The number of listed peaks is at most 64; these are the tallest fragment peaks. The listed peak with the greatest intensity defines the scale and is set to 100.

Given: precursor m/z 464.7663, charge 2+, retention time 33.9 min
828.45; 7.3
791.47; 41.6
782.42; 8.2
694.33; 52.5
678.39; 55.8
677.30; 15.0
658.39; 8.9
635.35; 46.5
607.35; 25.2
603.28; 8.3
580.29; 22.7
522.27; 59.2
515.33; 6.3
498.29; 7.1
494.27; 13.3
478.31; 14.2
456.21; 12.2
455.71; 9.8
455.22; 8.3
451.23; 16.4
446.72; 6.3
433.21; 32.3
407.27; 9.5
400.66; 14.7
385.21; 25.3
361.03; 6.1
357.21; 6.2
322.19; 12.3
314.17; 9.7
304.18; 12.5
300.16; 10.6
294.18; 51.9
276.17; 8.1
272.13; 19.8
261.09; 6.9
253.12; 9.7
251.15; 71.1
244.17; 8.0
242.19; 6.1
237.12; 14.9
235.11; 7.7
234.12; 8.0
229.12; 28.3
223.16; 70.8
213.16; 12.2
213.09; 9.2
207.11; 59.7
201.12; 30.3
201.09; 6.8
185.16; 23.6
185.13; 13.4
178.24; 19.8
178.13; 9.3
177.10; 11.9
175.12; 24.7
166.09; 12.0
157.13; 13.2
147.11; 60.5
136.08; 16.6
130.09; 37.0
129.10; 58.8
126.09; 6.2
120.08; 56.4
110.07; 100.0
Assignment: HLAEALFK
Match confidence: 99%
Modified residues: none
Molecular formula: C44H69N11O11
Calculated mass: 927.5178 Da
Backbone bonds with an ion: 7 of 7
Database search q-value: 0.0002
Specificity: one end was not made by the enzyme
Stretches of unproven order: none
Annotation: Imm-H at 110.07, Imm-F at 120.08, y1-H2O at 129.10, y1-NH3 at 130.09, y1 at 147.11, int. LA-CO at 157.13, int. LA at 185.13, int. AE at 201.09, a2 at 223.16, b2 at 251.15, int. AEA at 272.13, y2-H2O at 276.17, y2 at 294.18, y5(2+) at 304.18, int. LAE at 314.17, b3 at 322.19, int. LAEA at 385.21, y3 at 407.27, b4-H2O at 433.21, b4 at 451.23, y4 at 478.31, a5 at 494.27, b5 at 522.27, y5 at 607.35, b6 at 635.35, y6 at 678.39, b7 at 782.42, y7 at 791.47

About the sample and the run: Derived from Moorella thermoacetica ATCC 39073. Conditions of this sample: strain: ATCC 39073. Digestion protease: trypsin. Instrument: Orbitrap Fusion Lumos, HCD.